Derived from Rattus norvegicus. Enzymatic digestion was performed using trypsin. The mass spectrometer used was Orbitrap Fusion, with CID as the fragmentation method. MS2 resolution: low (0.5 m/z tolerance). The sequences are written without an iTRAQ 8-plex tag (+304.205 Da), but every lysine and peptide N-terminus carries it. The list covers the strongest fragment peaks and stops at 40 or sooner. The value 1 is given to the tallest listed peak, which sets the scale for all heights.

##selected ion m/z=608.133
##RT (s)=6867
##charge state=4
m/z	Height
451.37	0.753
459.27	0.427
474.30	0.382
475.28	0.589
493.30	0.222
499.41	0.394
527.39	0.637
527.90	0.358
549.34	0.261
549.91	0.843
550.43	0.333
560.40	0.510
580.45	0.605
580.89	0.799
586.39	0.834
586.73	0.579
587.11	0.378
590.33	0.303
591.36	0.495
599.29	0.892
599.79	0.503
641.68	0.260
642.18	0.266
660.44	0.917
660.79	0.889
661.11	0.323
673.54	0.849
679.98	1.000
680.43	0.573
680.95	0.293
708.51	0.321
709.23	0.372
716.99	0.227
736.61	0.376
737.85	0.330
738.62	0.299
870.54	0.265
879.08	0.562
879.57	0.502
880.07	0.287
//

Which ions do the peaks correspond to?
b4 (673.54) | y1 (451.37) | y10(2+) (879.08) | b3 (560.40) | y7(2+) (736.61) | b11(2+) (716.99)

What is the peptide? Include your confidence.
AAILPTSIFLTNKK
Chance of being right: 0.99

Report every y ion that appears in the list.
y1, y7 and y10.

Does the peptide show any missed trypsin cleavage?
1, after K13.

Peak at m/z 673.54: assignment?
Identity of m/z 673.54: b4 - the first 4 residues (AAIL), charge 1+.